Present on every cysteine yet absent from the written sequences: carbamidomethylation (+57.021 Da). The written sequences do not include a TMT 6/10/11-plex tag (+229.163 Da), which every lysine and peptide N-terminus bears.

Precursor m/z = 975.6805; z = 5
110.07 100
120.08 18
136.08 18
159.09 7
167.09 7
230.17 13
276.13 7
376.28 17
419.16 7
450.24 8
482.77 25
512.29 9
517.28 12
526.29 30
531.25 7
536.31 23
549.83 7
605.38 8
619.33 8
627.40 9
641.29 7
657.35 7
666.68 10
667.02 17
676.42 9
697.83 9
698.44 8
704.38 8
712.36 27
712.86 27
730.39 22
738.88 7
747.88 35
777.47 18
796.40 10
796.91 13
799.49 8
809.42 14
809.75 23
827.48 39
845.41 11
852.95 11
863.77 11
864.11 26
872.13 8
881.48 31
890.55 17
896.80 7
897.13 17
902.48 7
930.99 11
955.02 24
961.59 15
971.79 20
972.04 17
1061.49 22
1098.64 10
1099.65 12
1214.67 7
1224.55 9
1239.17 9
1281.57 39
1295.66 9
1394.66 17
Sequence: IGINAEHSWADAPIVGHLWEYVMATDVFQLGYSEDGHCK
Match confidence: firm
Lower-ranked matches: none close
Calculated mass: 4873.3674 Da
Bonds covered: 25 of 38
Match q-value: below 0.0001
Species: Mus musculus
Observed mass: 4873.366 Da
Order not shown by the fragments: I1-N4, A10-D11, W19-E20, M23-Q29, S33-E34, G36-H37
What each peak is: 376.28 is y1, 536.31 is y2, 730.39 is y4, 845.41 is y5, 1061.49 is y7, 531.25 is y7^2+, 1224.55 is y8, 1281.57 is y9, 641.29 is y9^2+, 1394.66 is y10, 697.83 is y10^2+, 627.40 is b4, 698.44 is b5, 827.48 is b6, 482.77 is b7^2+, 526.29 is b8^2+, 619.33 is b9^2+, 712.36 is b11^2+, 747.88 is b12^2+, 796.40 is b13^2+, 852.95 is b14^2+, 902.48 is b15^2+, 930.99 is b16^2+, 666.68 is b17^3+, 704.38 is b18^3+, 809.42 is b20^3+, 863.77 is b21^3+, 896.80 is b22^3+, 517.28 is b8-H2O^2+, 738.88 is b12-H2O^2+, 799.49 is a6, 276.13 is int. FQ, 419.16 is int. MATD, 110.07 is immonium H, 120.08 is immonium F, 136.08 is immonium Y, 159.09 is immonium W, 230.17 is tag ion, 667.02 is b17^3+ 13C, 712.86 is b11^2+ 13C, 796.91 is b13^2+ 13C, 809.75 is b20^3+ 13C, 864.11 is b21^3+ 13C, 897.13 is b22^3+ 13C

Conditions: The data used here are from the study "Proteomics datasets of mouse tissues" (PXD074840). Sample: Mus musculus. The peptides result from digestion with trypsin. Measured on Orbitrap Exploris 240 (HCD).